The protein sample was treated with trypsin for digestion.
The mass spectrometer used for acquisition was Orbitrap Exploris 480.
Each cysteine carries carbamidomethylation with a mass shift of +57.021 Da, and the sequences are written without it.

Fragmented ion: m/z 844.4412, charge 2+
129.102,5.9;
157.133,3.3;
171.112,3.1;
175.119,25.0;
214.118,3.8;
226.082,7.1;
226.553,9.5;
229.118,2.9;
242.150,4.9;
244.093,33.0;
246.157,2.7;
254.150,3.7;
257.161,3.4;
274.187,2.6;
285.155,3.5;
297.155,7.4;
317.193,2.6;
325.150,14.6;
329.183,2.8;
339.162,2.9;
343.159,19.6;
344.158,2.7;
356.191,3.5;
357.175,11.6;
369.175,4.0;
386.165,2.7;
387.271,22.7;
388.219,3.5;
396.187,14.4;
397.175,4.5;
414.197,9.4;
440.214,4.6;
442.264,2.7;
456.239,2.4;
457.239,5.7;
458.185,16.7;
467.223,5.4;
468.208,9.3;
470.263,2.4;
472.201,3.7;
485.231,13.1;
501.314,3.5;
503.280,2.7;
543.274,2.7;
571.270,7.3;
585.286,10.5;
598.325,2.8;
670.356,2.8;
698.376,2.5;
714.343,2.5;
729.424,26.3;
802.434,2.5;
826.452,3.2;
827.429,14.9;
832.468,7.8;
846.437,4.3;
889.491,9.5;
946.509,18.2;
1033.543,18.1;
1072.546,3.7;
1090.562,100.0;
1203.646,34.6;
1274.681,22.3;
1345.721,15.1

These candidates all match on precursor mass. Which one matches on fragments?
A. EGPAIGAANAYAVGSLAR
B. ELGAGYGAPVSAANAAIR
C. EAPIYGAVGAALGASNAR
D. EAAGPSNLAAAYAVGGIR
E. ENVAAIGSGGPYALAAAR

E (ENVAAIGSGGPYALAAAR).

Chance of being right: 0.99
Fragment annotation: 1090.56 is y12; 1203.65 is y13; 244.09 is b2; 175.12 is y1; 1274.68 is y14; 343.16 is b3; 946.51 is y10; 1033.54 is y11; 1345.72 is y15; 325.15 is b3-H2O; 396.19 is b4-H2O; 485.23 is b5; 889.49 is y9; 414.20 is b4; 468.21 is b5-NH3; 832.47 is y8; 226.08 is b2-H2O; 457.24 is a5; 467.22 is b5-H2O; 242.15 is int. VAA; 397.18 is b4-NH3; 214.12 is int. NV; 1072.55 is y12-H2O; 356.19 is int. NVAA; 285.16 is int. NVA; 501.31 is y5; 171.11 is int. VA; 598.33 is b6; 329.18 is int. AIGS; 246.16 is y2; 317.19 is y3